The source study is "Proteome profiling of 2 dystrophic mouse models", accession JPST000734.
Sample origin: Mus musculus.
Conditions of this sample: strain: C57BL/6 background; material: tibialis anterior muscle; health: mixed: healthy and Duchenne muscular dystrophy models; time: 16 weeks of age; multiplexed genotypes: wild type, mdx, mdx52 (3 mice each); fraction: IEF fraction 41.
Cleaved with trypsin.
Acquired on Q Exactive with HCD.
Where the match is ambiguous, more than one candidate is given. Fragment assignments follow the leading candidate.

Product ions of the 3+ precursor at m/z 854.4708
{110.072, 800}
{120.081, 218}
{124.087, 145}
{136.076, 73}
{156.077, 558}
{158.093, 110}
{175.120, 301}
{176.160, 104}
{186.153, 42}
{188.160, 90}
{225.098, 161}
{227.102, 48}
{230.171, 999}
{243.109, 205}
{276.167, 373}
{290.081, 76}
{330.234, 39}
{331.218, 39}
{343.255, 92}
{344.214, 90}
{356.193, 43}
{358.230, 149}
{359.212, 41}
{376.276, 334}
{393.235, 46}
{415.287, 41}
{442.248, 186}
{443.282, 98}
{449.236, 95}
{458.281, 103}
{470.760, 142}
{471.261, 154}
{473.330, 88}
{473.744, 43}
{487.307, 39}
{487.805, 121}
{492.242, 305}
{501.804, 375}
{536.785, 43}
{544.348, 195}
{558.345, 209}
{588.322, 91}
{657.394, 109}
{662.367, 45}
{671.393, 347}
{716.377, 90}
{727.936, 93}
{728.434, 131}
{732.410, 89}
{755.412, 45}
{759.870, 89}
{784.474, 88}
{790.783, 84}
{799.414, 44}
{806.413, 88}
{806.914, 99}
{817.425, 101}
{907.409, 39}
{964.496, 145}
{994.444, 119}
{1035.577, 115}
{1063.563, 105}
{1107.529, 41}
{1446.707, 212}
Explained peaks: y1 at 175.120, y2 at 276.167, y4 at 492.242, y9 at 907.409, y10 at 994.444, y11 at 1107.529, y14 at 1446.707, b1 at 358.230, b3 at 588.322, b5++ at 501.804, b6++ at 558.345, b8++ at 671.393, b9++ at 727.936, b10++ at 784.474, b16++ at 1035.577, y1-NH3 at 158.093, b2-NH3 at 442.248, a1 at 330.234, tag ion at 230.171, b9++ isotope at 728.434
Ranking: {"(+229.16)-QTEGK(+229.16)IPELLSGGSVDSETR": "firm"}
Formula: C103[13C]8H187N27[15N]2O39
Monoisotopic mass: 2560.3750 Da
Mass error: +6.1 ppm
Intensity explained: 44%
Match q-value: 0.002
Source protein: Leukocyte elastase inhibitor (Serpinb9, O08797)
Species: Mus musculus
Precursor neutral mass: 2560.391 Da
Residues whose order the peaks leave open: T2-E3, G4-K5, P7-E8, G12-D16, S17-E18